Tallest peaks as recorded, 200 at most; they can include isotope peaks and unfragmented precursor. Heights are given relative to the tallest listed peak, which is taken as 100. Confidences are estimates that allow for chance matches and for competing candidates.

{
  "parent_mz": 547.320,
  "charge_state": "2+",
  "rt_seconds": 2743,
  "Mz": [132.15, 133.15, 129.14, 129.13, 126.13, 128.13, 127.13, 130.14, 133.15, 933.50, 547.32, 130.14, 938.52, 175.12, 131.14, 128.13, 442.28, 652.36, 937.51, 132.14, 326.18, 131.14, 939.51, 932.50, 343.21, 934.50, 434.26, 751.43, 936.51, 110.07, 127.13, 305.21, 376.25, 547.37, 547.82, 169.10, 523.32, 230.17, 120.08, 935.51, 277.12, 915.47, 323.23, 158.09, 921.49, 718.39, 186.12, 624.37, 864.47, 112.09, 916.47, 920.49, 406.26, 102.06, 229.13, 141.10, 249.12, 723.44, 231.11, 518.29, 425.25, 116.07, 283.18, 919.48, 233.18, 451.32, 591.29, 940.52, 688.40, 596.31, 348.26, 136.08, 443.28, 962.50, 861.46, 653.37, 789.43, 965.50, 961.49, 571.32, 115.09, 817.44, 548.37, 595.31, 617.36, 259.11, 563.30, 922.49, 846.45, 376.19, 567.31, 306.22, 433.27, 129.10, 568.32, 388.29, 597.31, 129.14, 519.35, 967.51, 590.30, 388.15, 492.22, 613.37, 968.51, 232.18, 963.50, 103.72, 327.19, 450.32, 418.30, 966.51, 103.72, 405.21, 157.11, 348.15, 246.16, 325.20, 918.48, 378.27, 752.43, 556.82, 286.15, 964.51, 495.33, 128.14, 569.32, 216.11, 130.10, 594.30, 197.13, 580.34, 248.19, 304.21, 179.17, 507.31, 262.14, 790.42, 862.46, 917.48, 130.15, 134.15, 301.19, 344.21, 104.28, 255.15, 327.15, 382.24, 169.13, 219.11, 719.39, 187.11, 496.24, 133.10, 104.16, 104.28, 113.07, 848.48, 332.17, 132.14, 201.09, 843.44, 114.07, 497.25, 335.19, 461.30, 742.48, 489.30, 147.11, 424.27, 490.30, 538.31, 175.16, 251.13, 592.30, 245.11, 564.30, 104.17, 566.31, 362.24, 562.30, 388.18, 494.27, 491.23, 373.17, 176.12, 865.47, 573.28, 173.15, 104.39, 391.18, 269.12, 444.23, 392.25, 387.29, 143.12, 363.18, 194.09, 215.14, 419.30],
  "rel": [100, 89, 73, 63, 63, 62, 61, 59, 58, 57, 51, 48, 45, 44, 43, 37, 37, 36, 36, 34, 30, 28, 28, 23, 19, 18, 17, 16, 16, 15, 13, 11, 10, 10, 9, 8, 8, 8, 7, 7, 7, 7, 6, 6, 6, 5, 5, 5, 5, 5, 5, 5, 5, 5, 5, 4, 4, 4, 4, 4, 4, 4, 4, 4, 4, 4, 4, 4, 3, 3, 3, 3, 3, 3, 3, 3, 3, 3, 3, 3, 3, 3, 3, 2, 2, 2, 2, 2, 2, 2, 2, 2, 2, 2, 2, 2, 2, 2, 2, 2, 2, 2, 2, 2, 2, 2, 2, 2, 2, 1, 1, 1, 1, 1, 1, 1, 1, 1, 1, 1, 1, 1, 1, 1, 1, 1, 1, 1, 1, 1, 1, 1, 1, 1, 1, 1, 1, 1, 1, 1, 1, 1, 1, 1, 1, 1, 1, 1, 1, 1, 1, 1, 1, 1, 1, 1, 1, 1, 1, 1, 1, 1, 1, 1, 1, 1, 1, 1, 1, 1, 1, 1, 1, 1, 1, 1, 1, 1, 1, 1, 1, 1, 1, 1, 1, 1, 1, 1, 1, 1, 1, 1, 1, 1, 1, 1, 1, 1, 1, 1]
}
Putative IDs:
1. [+304.2071]-AFEVPAR 99%
PTMs: a TMTpro tag on the N-terminus; Elemental formula: C44[13C]7H81N11[15N]2O13; Cleavages seen: 6 of 6; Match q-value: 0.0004; Protein: Villin-1 (VIL1, P09327); Residues: 530-536; Organism: Homo sapiens; Precursor neutral mass: 1092.625 Da
Fragment matches:
m/z 132.15: reporter
m/z 133.15: reporter
m/z 129.14: reporter
m/z 129.13: reporter
m/z 126.13: reporter
m/z 128.13: reporter
m/z 127.13: reporter
m/z 130.14: reporter
m/z 133.15: reporter
m/z 547.32: parent++
m/z 130.14: reporter
m/z 175.12: y1+
m/z 131.14: reporter
m/z 128.13: reporter
m/z 442.28: y4+
m/z 652.36: b3+
m/z 132.14: reporter
m/z 326.18: y3-NH3+
m/z 131.14: reporter
m/z 343.21: y3+
m/z 751.43: b4+
m/z 127.13: reporter
m/z 305.21: cleaved tag
m/z 376.25: b1+
m/z 547.82: parent++ iso1
m/z 523.32: b2+
m/z 120.08: imm F
m/z 158.09: y1-NH3+
m/z 718.39: y6+
m/z 624.37: a3+
m/z 112.09: imm R-NH3
m/z 102.06: imm E
m/z 229.13: y2-NH3+
m/z 723.44: a4+
m/z 425.25: y4-NH3+
m/z 348.26: a1+
m/z 443.28: y4+ iso1
m/z 653.37: b3+ iso1
m/z 571.32: y5+
m/z 376.19: int. FEV
m/z 306.22: cleaved tag iso1
m/z 129.14: reporter
m/z 327.19: y3-NH3+ iso1
m/z 157.11: y1-H2O+
m/z 246.16: y2+
m/z 325.20: y3-H2O+
m/z 752.43: b4+ iso1
m/z 495.33: a2+
m/z 128.14: reporter
m/z 130.15: reporter
m/z 134.15: reporter
m/z 344.21: y3+ iso1
m/z 719.39: y6+ iso1
m/z 848.48: b5+
m/z 132.14: reporter
m/z 424.27: y4-H2O+
m/z 538.31: parent-H2O++
m/z 176.12: y1+ iso1

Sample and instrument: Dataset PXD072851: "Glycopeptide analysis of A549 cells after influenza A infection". Host proteins cross-linked to influenza A haemagglutinin were knocked down by siRNA in A549 cells, and the effect on the host proteome and on haemagglutinin glycosylation after infection was measured. Full proteome and glycopeptide-enriched samples were TMT-labelled, pooled and pre-fractionated before LC-MS/MS; these runs are full-proteome fractions of one TMT set. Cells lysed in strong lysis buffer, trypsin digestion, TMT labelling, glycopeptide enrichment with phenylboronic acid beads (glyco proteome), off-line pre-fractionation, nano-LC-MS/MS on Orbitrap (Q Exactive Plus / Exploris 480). Conditions of this sample: organism: Homo sapiens; influenza A virus; strain: A549; material: cells; fraction: F13. Enzyme used for proteolysis: trypsin. The peptide ions were fragmented by HCD.